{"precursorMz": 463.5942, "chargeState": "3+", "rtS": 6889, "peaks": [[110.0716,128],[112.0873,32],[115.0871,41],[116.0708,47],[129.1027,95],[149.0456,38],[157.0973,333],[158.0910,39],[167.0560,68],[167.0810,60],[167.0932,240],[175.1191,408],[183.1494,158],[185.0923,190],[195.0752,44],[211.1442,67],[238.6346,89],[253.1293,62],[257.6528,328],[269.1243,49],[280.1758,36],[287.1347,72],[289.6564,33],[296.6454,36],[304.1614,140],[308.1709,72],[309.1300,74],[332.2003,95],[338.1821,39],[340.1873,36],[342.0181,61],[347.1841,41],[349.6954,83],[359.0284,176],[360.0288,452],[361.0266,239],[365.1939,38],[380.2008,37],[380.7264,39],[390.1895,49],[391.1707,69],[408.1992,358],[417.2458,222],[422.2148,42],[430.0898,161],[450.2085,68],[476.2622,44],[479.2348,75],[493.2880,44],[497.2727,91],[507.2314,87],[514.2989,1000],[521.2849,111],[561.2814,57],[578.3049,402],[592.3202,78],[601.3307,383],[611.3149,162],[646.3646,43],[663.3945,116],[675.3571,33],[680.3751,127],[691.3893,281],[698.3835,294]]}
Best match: [Carbamidomethyl]-VNHIGLPSPIER [0.80]; or VNH[Carbamidomethyl]IGLPSPIER [0.10]
The peaks do not settle the modification site.
Measured neutral mass: 1387.761 Da
Fragment ions, taking the likeliest candidate: 110.0716 (H immonium); 112.0873 (R-NH3 immonium); 129.1027 (a1); 157.0973 (b1); 158.0910 (y1-NH3); 167.0810 (int. PS-H2O); 175.1191 (y1); 183.1494 (int. LP-CO); 185.0923 (int. PS); 211.1442 (int. LP); 253.1293 (b2-H2O); 257.6528 (y4++); 287.1347 (y2-NH3); 289.6564 (b5++); 304.1614 (y2); 308.1709 (int. HIG); 340.1873 (int. PIE); 349.6954 (y6++); 365.1939 (int. NHI); 380.2008 (a3); 390.1895 (b3-H2O); 391.1707 (b3-NH3); 408.1992 (b3); 417.2458 (y3); 422.2148 (int. NHIG); 493.2880 (a4); 497.2727 (y4-NH3); 514.2989 (y4); 521.2849 (b4); 561.2814 (b5-NH3); 578.3049 (b5); 601.3307 (y5); 663.3945 (a6); 680.3751 (y6-H2O); 691.3893 (b6); 698.3835 (y6)

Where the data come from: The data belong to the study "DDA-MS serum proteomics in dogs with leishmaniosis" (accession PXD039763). The sample comes from Canis lupus familiaris. The sample: material: serum; extract: SCX elution 100 mM NH4HCO3. Proteolysis was carried out with trypsin. The spectra were recorded on Q Exactive.